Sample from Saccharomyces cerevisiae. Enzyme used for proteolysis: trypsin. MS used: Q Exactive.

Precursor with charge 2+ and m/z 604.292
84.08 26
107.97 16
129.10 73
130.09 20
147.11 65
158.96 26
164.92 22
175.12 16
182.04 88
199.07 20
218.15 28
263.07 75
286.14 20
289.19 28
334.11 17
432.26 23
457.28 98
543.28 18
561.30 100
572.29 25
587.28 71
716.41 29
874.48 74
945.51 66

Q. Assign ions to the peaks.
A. 84.08 = K-NH3 immonium, 129.10 = y1-H2O, 130.09 = y1-NH3, 147.11 = y1, 199.07 = b2-CH4SO, 218.15 = y2, 263.07 = b2, 289.19 = y3, 334.11 = b3, 457.28 = y5, 572.29 = prec-CH4SO^2, 716.41 = y7, 874.48 = y9, 945.51 = y10

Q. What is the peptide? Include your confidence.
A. DM[Oxidation]AGTMKPAAAK
Confidence: 99%

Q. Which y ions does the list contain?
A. y1, y2, y3, y5, y7, y9 and y10.

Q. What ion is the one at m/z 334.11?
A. m/z 334.11 is labelled b3, which refers to the first 3 residues (DMA), charge 1+.

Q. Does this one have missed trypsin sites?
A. The peptide contains none.